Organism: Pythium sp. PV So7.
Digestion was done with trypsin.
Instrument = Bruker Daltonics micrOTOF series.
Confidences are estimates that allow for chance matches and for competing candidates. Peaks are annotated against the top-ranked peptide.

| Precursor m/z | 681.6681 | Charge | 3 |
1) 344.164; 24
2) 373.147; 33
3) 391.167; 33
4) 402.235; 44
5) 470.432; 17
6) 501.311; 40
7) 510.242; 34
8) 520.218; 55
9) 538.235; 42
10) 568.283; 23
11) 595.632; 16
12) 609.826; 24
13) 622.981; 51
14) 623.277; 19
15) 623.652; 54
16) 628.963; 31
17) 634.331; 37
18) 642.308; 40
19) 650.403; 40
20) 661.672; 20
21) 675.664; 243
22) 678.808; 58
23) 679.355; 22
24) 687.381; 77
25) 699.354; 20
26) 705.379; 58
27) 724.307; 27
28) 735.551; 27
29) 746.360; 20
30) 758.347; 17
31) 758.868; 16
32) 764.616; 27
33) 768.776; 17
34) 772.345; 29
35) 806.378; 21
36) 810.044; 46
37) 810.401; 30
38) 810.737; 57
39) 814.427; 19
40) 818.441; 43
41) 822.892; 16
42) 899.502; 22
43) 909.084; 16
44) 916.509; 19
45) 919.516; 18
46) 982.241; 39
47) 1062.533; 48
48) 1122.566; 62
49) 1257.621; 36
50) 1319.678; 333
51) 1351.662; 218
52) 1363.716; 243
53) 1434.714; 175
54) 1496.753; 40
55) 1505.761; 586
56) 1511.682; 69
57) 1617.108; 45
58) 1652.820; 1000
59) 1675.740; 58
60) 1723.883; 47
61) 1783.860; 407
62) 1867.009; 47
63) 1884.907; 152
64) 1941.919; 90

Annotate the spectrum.
ion	m/z
y5	501.311
y6	687.381
y9	1062.533
y10²⁺	609.826
y11	1319.678
y12	1434.714
y13	1505.761
y14	1652.820
y15	1783.860
y16	1884.907
y17	1941.919
b4	391.167
b5	538.235
b7	724.307
b12²⁺	678.808
b4-H2O	373.147
b5-H2O	520.218
a5	510.242
parent-H2O³⁺	675.664

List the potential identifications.
TGTMFADTRPYDWVVAGR
Certainty: almost certain

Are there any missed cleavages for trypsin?
No, none.

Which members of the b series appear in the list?
b4, b5, b7 and b12.

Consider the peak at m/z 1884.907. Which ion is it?
For m/z 1884.907, the assignment is y16: the last 16 residues (TMFADTRPYDWVVAGR), charge 1+.

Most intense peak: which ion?
The peak at m/z 1652.820 is the ion y14, which here means the last 14 residues (FADTRPYDWVVAGR), charge 1+.